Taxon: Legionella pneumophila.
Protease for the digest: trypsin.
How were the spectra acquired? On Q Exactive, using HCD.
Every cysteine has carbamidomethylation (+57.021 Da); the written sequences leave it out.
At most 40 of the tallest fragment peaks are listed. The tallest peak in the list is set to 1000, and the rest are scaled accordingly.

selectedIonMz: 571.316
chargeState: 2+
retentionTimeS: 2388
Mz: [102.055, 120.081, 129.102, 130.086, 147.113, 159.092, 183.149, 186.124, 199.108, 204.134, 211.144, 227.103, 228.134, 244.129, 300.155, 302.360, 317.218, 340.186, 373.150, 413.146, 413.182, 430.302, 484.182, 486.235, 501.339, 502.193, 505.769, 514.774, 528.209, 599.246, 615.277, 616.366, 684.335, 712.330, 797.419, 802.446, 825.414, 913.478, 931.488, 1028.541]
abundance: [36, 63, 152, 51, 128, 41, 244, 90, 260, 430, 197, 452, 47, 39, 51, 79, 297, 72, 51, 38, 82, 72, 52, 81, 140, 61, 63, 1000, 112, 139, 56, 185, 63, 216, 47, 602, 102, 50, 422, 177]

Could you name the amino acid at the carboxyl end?
The residue is lysine (K).

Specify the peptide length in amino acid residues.
10 amino acid residues.

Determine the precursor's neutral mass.
1140.617 Da, found by subtracting 1.00728 from the m/z and multiplying the difference by 2.

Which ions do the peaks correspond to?
y(1) +K (147.11) | y(2) +G (204.13) | y(3) +I (317.22) | y(4) +I (430.30) | y(5) +A (501.34) | y(6) +D (616.37) | y(7) +W (802.45) | y(8) +E (931.49) | y(9) +P (1028.54) | y(9)^2 (514.77) | b(2) +LP (211.14) | b(3) +E (340.19) | b(6) +WDA (712.33) | b(7) +I (825.41) | y(1)-18 (129.10) | y(1)-17 (130.09) | y(2)-18 (186.12) | y(8)-18 (913.48) | y(9)-18^2 (505.77) | a(2) (183.15) | a(6) (684.34) | a(7) (797.42) | internal-PE-28 (199.11) | internal-PE (227.10) | internal-DAI (300.16) | internal-WDA (373.15) | internal-PEW (413.18) | internal-WDAI (486.24) | internal-EWDA (502.19) | internal-PEWD (528.21) | internal-PEWDA (599.25) | E immonium (102.06) | W immonium (159.09)

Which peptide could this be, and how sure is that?
LPEWDAIIGK
Certainty: near certain, 99%